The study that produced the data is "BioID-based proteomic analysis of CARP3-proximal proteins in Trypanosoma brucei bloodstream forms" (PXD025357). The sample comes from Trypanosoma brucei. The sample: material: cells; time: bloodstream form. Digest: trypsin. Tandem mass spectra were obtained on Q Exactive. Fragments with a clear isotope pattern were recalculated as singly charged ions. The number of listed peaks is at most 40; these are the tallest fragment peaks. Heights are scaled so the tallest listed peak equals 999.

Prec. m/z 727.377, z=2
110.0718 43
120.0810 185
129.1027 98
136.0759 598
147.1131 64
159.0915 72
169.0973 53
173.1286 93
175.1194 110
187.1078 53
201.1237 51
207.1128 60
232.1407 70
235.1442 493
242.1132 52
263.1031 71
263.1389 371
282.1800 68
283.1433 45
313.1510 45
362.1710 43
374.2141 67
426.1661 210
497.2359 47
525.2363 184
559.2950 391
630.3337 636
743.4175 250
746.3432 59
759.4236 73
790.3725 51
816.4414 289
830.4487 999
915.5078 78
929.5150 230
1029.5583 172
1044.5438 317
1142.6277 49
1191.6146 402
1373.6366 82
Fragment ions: 120.0810 (immonium F) | 136.0759 (immonium Y) | 169.0973 (int. VS-H2O) | 173.1286 (int. SI-CO) | 175.1194 (y1) | 187.1078 (int. VS) | 201.1237 (int. SI) | 232.1407 (y2) | 235.1442 (a2) | 263.1031 (int. FD) | 263.1389 (b2) | 362.1710 (int. FDV) | 374.2141 (y4) | 426.1661 (int. YFD) | 525.2363 (b4) | 559.2950 (y6) | 630.3337 (y7) | 743.4175 (y8) | 830.4487 (y9) | 929.5150 (y10) | 1044.5438 (y11) | 1191.6146 (y12)
Candidate peptides: {"VYFDVSIAGQAAGR": 0.99}
Intensity explained: 80%
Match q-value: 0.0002
Protein: Peptidyl-prolyl cis-trans isomerase (Tb11.03.0250, Q387G2)
Residues: 16-29
Organism: Trypanosoma brucei
Measured neutral mass: 1452.739 Da